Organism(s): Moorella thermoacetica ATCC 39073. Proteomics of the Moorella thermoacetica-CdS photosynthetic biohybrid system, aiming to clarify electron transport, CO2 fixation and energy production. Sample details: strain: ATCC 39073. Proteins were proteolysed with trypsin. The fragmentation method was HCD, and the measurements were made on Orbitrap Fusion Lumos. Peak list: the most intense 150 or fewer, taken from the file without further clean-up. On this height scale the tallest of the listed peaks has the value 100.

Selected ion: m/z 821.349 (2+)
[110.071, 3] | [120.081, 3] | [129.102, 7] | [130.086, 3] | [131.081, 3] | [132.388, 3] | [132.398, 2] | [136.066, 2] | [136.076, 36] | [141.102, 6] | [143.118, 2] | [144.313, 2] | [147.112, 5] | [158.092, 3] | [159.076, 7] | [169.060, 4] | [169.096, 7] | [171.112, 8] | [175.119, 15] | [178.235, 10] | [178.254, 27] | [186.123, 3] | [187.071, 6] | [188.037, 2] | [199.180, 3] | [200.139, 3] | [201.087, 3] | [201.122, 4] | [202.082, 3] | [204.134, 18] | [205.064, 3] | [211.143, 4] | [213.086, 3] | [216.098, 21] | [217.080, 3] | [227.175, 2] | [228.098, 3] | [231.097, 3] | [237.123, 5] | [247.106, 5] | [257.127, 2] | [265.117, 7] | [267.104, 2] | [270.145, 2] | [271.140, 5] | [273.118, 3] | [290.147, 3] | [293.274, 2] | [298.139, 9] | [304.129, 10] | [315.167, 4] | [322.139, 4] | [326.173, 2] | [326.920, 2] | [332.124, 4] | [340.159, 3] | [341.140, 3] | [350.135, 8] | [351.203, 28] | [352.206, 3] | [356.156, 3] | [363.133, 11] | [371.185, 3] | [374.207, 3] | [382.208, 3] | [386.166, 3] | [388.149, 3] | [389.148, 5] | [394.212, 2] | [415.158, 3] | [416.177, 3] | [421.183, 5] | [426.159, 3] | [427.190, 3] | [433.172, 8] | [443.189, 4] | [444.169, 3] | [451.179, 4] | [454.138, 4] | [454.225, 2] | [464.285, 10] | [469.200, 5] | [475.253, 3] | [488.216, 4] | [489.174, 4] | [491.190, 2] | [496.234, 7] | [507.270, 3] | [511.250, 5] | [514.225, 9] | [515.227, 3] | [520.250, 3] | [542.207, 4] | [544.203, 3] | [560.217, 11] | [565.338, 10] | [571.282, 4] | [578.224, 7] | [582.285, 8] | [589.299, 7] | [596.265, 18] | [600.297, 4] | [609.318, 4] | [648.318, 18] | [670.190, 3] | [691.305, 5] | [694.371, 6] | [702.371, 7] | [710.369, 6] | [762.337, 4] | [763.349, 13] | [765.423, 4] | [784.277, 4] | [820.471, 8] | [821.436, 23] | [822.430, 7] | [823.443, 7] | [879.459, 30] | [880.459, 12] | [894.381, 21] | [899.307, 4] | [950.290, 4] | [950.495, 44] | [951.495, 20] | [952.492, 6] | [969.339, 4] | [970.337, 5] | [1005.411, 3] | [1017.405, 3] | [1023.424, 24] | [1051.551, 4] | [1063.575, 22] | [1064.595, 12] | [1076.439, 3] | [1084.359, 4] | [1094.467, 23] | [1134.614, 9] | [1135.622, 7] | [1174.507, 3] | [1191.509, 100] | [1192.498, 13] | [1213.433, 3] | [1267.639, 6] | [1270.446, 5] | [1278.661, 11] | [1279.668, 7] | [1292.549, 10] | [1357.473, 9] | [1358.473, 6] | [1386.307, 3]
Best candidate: EGYTPAEMDQVMN(deam)R, 99%
Formula: C67H104N18O26S2; Calculated monoisotopic mass: 1640.6811 Da; Bond coverage: 12 of 13; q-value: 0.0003
Identified fragments: imm. Y 136.08 | y1-NH3 158.09 | a2 159.08 | b2-H2O 169.06 | y1 175.12 | b2 187.07 | internal-TPA 270.15 | y2-NH3 273.12 | y2 290.15 | internal-PAE 298.14 | a3 322.14 | b3-H2O 332.12 | b3 350.14 | y3 421.18 | b4-H2O 433.17 | b4 451.18 | y4 520.25 | internal-PAEMD 544.20 | y10^2+ 596.27 | y5 648.32 | y6 763.35 | y7 894.38 | y8-H2O 1005.41 | y8 1023.42 | y9-H2O 1076.44 | y9 1094.47 | y10-NH3 1174.51 | y10 1191.51 | y11 1292.55